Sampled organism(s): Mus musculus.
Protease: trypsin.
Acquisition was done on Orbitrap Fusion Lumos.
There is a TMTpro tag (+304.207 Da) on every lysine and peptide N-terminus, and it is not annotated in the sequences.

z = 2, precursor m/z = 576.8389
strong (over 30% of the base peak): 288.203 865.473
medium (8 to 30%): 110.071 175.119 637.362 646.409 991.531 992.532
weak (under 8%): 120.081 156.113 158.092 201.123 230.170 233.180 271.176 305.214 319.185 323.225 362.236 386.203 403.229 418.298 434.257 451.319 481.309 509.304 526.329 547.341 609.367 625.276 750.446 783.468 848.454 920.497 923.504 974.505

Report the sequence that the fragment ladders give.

The 2+ precursor ion, m/z 576.8389, has neutral mass 1151.663 Da.

y series, read from the C-terminus, starting from water plus a proton (19.018):
y1 175.119: +156.101 = R
y2 288.203: +113.084 = L/I
y3 403.229: +115.026 = D
From the end of the y ladder to the whole peptide (MH+): 749.44 = a gap (residues unknown)

In the b series, reading runs from the N-terminus and begins at a proton (1.007):
b1 362.236: +361.229 = G with the terminal +304.21
b2 509.304: +147.068 = F
b3 637.362: +128.058 = Q
b4 750.446: +113.084 = L/I
b5 865.473: +115.027 = D
From: last b ion; to: whole peptide (MH+ - H2O); difference: 269.19 = possibly L/I + R

The peptide matched here is GFQLDIR; its mass is calculated as 1151.662 Da. Telling L from I takes more than these masses.

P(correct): 99%
Assignments:
120.081 Imm-F
158.092 y1-NH3
175.119 y1
271.176 y2-NH3
288.203 y2
305.214 intact tag
362.236 b1
386.203 y3-NH3
403.229 y3
481.309 a2
509.304 b2
609.367 a3
637.362 b3
750.446 b4
848.454 b5-NH3
865.473 b5